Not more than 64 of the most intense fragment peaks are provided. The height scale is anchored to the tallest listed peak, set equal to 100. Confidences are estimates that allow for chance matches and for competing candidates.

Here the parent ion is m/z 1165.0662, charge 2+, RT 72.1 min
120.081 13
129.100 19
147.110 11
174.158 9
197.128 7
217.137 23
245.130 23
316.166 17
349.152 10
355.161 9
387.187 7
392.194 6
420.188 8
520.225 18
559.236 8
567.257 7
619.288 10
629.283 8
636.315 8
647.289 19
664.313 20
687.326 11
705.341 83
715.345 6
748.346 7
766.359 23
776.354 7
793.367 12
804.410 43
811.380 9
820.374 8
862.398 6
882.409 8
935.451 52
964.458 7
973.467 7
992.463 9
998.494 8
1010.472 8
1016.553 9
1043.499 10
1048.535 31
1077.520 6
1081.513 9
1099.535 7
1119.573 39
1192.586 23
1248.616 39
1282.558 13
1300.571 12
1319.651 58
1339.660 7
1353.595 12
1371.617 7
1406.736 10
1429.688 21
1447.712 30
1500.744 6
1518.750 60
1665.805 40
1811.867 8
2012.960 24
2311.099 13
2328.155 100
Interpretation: MLASNFFAQAEALMVGKDEEK (0.99)
Molecular formula: C102H161N25O33S2
Theoretical neutral mass: 2328.1130 Da
Share of listed intensity explained: 64%
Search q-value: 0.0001
Peak assignments: immonium F 120.08, y1+ 147.11, a2+ 217.14, b2+ 245.13, b3+ 316.17, int. SNF 349.15, y3-H2O+ 387.19, int. ASNF 420.19, y4+ 520.23, a6+ 636.32, b6-NH3+ 647.29, b6+ 664.31, y6-H2O+ 687.33, y6+ 705.34, b7-H2O+ 793.37, y7+ 804.41, b7+ 811.38, y8+ 935.45, b9-H2O+ 992.46, b9+ 1010.47, y9+ 1048.54, b10+ 1081.51, y20++ 1099.54, y10+ 1119.57, y11+ 1248.62, y12+ 1319.65, y13-H2O+ 1429.69, y13+ 1447.71, y14-H2O+ 1500.74, y14+ 1518.75, y15+ 1665.81

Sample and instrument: The sample was digested using trypsin.